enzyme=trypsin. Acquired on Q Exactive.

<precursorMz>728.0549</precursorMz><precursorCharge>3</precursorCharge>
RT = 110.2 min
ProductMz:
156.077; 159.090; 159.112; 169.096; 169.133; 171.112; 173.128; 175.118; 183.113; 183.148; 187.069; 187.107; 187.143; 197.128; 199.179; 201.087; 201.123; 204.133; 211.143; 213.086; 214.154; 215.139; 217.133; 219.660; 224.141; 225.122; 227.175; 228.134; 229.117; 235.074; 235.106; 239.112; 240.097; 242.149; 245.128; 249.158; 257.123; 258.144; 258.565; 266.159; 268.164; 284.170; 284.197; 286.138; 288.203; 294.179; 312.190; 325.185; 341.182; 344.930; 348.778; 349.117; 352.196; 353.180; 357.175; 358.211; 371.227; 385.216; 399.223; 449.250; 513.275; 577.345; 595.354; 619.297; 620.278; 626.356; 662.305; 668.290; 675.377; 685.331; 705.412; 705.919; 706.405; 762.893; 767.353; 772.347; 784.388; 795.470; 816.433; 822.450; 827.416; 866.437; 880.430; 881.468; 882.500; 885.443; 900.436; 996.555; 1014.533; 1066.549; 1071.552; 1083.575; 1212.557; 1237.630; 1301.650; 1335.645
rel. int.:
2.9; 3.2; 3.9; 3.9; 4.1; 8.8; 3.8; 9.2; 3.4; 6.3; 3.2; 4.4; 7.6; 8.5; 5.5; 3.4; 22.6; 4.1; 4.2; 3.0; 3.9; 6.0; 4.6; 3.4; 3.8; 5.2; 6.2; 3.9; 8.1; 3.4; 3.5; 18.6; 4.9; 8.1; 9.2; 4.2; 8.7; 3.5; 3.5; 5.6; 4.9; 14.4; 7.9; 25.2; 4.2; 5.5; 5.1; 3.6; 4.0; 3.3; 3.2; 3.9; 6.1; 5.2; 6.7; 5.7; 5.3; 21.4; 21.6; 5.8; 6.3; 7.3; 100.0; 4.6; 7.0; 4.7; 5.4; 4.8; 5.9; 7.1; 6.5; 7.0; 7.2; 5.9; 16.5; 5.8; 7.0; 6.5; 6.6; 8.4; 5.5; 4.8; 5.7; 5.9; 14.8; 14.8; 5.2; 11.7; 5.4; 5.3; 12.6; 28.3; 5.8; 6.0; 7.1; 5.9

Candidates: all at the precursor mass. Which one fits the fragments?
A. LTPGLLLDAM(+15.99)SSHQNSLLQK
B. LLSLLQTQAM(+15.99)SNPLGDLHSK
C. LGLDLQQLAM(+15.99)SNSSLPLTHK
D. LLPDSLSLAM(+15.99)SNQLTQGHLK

Choice C, LGLDLQQLAM(+15.99)SNSSLPLTHK.

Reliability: 99%
Matched peaks:
171.112  b2
266.159  y2-H2O
284.170  y2
284.197  b3
286.138  internal-GLD
294.179  internal-PLT-H2O
312.190  internal-PLT
349.117  internal-M(+15.99)SN
352.196  internal-LTH
357.175  internal-DLQ
371.227  a4
385.216  y3
399.223  b4
449.250  internal-PLTH
577.345  y5-H2O
595.354  y5
762.893  y14-H2O^2+
795.470  y7
827.416  y15-NH3^2+
882.500  y8
996.555  y9
1066.549  y10-NH3
1083.575  y10
1301.650  y12